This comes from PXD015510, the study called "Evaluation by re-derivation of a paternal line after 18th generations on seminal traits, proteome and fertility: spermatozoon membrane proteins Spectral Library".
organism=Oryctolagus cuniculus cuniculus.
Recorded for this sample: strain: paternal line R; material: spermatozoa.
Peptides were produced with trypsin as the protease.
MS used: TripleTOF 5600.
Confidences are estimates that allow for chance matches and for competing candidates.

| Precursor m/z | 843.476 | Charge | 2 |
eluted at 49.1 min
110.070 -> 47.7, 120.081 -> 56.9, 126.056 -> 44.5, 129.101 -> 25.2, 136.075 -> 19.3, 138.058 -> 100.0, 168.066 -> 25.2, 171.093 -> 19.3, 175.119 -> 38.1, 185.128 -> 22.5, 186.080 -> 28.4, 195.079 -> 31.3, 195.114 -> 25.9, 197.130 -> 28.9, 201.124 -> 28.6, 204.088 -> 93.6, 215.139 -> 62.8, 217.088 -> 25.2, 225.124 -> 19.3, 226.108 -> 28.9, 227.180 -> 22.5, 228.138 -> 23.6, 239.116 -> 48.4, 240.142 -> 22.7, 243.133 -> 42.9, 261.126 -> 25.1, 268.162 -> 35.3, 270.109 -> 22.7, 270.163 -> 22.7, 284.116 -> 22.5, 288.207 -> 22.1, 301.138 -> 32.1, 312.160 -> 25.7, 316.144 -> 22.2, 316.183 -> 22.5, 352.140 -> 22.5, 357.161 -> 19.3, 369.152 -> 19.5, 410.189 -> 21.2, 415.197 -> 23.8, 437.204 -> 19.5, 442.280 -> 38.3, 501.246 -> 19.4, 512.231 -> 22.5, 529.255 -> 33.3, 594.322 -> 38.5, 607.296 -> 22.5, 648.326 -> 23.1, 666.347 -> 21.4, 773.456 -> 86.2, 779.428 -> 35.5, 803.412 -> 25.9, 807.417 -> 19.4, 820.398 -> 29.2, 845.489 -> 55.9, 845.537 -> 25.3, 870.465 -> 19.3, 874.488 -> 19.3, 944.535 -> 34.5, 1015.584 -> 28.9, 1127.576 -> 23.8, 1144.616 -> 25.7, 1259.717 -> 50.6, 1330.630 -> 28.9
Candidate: EIAITDVVPYPISLR
ID confidence: probable, 90%
PTMs: none
Chemical formula: C78H128N18O23
Monoisotopic mass: 1684.9400 Da
Backbone bonds with an ion: 5 of 14
Protein match: Heat shock 70 kDa protein 4 (HSPA4, G1SV05)
Taxon: Oryctolagus cuniculus
What each peak is: 215.139 -> a2+, 845.489 -> y7+, 1259.717 -> y11+, 243.133 -> b2+, 175.119 -> y1+, 288.207 -> y2+, 136.075 -> imm Y, 225.124 -> b2-H2O+